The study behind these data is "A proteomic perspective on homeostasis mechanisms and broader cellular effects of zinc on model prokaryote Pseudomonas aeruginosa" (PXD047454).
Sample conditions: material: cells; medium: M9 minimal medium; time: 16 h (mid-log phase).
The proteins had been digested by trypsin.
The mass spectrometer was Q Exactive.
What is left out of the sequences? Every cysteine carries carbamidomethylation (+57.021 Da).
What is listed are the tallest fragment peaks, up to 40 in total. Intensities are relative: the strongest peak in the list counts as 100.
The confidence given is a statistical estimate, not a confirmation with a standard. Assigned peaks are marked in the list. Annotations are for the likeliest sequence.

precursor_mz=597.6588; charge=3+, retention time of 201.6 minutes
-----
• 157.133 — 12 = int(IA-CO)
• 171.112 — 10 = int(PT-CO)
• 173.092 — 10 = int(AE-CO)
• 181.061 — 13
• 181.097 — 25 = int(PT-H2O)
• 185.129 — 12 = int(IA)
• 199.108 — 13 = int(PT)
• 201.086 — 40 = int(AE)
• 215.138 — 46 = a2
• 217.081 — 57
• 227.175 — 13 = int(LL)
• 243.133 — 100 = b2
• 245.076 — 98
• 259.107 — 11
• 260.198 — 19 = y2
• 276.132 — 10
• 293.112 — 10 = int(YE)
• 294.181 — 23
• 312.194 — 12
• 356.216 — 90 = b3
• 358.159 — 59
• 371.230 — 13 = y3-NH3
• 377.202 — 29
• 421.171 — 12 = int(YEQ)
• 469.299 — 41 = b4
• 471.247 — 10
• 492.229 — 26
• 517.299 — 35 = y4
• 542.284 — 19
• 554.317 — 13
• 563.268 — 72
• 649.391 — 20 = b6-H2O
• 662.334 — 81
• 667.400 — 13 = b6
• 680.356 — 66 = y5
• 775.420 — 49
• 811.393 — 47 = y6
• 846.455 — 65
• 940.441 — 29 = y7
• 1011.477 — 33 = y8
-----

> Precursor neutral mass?
Computed: 1789.955 Da. Method: (m/z − 1.00728) × 3.

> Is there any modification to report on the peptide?
Negative.

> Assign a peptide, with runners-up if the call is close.
1) LELLPTIAEMYEQLK (99%)
Probable co-eluting peptide: DELLAEFQALVADTEK [z=3] - b2 245.076, b3 358.159, y3 377.202, b4 471.247, y4 492.229, y5 563.268, y6 662.334, y7 775.420, y8 846.455